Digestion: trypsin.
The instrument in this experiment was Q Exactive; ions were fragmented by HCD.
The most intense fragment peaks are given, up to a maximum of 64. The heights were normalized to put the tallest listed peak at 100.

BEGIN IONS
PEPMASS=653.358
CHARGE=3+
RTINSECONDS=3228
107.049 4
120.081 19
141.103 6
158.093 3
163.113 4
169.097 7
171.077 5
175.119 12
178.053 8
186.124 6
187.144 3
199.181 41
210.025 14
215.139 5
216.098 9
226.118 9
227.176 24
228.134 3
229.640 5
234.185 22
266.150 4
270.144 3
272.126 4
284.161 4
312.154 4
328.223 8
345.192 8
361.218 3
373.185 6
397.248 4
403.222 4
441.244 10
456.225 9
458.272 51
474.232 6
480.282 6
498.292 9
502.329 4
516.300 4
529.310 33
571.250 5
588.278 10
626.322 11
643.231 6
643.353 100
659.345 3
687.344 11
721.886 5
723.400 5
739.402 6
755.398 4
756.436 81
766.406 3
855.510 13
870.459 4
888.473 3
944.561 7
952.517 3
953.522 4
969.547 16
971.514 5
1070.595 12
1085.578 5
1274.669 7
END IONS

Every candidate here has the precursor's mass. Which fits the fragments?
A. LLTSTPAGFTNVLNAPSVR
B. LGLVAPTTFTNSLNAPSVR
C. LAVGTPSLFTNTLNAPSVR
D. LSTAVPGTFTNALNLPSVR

Which one? A, LLTSTPAGFTNVLNAPSVR.

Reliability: high
Fragment matches:
- 120.081: immonium F
- 141.103: internal PA-CO
- 158.093: y1-NH3
- 169.097: internal PA
- 175.119: y1
- 187.144: internal LT-CO
- 199.181: a2
- 215.139: internal LT
- 216.098: internal TN
- 226.118: internal PAG
- 227.176: b2
- 228.134: internal LN
- 229.640: y4^2
- 266.150: internal PSV-H2O
- 270.144: internal TPA
- 284.161: internal PSV
- 328.223: b3
- 361.218: y3
- 373.185: internal PAGF
- 397.248: b4-H2O
- 441.244: y4-NH3
- 458.272: y4
- 474.232: internal PAGFT
- 498.292: b5-H2O
- 516.300: b5
- 529.310: y5
- 588.278: internal PAGFTN
- 626.322: y6-NH3
- 643.353: y6
- 721.886: y14^2
- 723.400: b8-H2O
- 739.402: y7-NH3
- 756.436: y7
- 855.510: y8
- 888.473: b9
- 952.517: y9-NH3
- 953.522: y9-NH3 13C
- 969.547: y9
- 971.514: b10-H2O
- 1070.595: y10
- 1274.669: y12